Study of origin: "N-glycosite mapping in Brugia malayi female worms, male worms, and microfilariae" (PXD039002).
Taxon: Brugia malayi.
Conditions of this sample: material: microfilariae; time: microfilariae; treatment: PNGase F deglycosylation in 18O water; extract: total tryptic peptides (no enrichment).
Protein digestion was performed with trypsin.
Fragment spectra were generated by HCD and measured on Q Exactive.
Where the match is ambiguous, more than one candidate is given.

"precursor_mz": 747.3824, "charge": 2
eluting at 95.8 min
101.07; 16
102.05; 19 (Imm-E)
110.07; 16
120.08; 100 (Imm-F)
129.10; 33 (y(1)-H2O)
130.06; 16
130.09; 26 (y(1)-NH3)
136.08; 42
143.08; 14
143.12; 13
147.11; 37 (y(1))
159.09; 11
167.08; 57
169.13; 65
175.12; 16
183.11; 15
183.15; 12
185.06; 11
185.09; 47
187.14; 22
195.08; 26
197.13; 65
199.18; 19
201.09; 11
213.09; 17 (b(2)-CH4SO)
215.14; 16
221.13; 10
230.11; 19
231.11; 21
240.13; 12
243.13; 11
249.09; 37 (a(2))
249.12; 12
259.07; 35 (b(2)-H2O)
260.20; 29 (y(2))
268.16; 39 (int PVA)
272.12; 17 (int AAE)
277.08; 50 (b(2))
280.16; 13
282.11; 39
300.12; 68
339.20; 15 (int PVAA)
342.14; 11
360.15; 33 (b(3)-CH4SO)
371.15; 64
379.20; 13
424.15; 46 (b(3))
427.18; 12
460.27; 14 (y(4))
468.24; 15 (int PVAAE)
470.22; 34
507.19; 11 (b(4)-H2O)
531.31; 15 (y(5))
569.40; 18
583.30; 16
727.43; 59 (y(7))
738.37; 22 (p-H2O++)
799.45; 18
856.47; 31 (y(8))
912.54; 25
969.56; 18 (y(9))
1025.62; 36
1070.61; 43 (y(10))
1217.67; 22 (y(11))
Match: M(+15.99)EFTLEPVAAELK
Certainty: 0.99
Formula: C67H108N14O22S
Calculated monoisotopic mass: 1492.7483 Da
Error: +1.3 ppm
Cleavages seen: 9 of 12
From protein: Phosphoglycerate kinase (bma-pgk-1, A0A0H5S3P5)
Neutral mass: 1492.750 Da